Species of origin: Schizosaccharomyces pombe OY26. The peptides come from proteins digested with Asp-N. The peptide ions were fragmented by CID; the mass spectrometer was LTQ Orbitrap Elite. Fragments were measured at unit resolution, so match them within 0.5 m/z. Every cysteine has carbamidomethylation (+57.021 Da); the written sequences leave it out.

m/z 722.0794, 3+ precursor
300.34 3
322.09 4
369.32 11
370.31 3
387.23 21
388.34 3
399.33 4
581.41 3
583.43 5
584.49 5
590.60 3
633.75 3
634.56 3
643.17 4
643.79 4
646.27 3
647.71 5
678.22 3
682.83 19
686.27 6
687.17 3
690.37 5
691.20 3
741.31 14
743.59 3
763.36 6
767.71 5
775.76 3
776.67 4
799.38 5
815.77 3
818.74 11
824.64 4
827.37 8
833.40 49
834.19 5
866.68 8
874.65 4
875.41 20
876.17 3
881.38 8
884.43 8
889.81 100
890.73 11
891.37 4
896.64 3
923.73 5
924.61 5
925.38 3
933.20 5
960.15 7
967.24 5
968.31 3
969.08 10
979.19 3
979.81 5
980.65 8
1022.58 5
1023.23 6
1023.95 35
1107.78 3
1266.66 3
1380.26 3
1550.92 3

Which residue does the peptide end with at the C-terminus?
T, that is, threonine.

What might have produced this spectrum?
1) DLAVLALAIVKQGEQDIPGLT - 0.99

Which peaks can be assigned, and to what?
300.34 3 b_3
322.09 4 ?
369.32 11 y_4-H2O
370.31 3 y_4-H2O 13C
387.23 21 y_4
388.34 3 y_4 13C
399.33 4 b_4
581.41 3 ?
583.43 5 b_6
584.49 5 ?
590.60 3 ?
633.75 3 ?
634.56 3 ?
643.17 4 ?
643.79 4 ?
646.27 3 ?
647.71 5 ?
678.22 3 ?
682.83 19 ?
686.27 6 ?
687.17 3 ?
690.37 5 ?
691.20 3 ?
741.31 14 ?
743.59 3 ?
763.36 6 ?
767.71 5 ?
775.76 3 ?
776.67 4 ?
799.38 5 ?
815.77 3 ?
818.74 11 ?
824.64 4 ?
827.37 8 y_16++
833.40 49 b_16++
834.19 5 ?
866.68 8 ?
874.65 4 ?
875.41 20 ?
876.17 3 ?
881.38 8 b_17-NH3++
884.43 8 ?
889.81 100 b_17++
890.73 11 ?
891.37 4 ?
896.64 3 ?
923.73 5 ?
924.61 5 ?
925.38 3 ?
933.20 5 y_18++
960.15 7 ?
967.24 5 ?
968.31 3 ?
969.08 10 ?
979.19 3 ?
979.81 5 b_10
980.65 8 ?
1022.58 5 ?
1023.23 6 b_20++
1023.95 35 ?
1107.78 3 b_11
1266.66 3 ?
1380.26 3 ?
1550.92 3 ?

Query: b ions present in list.
b3, b4, b6, b10, b11, b16, b17 and b20.

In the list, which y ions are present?
y4, y16 and y18.

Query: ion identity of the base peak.
The ion b_17++ accounts for m/z 889.81: the first 17 residues (DLAVLALAIVKQGEQDI), charge 2+.